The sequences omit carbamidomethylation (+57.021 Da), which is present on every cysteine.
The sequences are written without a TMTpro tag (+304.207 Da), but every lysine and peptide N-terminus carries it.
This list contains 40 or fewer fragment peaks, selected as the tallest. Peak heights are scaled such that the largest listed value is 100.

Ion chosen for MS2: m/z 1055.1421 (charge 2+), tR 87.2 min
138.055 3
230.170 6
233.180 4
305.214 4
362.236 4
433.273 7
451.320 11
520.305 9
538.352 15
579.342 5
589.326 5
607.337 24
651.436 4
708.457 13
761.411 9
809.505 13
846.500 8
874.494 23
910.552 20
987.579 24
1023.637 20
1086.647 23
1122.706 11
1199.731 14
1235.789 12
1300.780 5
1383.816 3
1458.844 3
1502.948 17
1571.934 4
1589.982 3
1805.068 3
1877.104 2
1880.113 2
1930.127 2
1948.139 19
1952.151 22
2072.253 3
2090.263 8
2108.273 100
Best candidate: GASSPGILVLTTGLSK 99%
Modifications: only the fixed ones
Chemical formula: C82[13C]14H167N19[15N]4O28
Matched intensity: 64%
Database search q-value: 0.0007
Protein: Rho guanine nucleotide exchange factor 7 (Arhgef7, O55043)
Protein positions: 212-227
Species: Rattus norvegicus
Order taken from the database: P5-G6
Peak labels:
451.320,y1
538.352,y2
651.436,y3
708.457,y4
809.505,y5
910.552,y6
1023.637,y7
1122.706,y8
1235.789,y9
1502.948,y12
1589.982,y13
362.236,b1
433.273,b2
520.305,b3
607.337,b4
761.411,b6
874.494,b7
987.579,b8
1086.647,b9
1199.731,b10
1300.780,b11
1458.844,b13
1571.934,b14
589.326,b4-H2O
1383.816,b12-H2O
579.342,a4
846.500,a7
305.214,intact tag

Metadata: Source species: Rattus norvegicus. Sample details: material: hippocampus; time: aged (70 weeks old at start); tmt mix: ethanol gavage and water gavage rats; fraction: 20. For digestion, trypsin was used. Spectra were acquired on Q Exactive HF.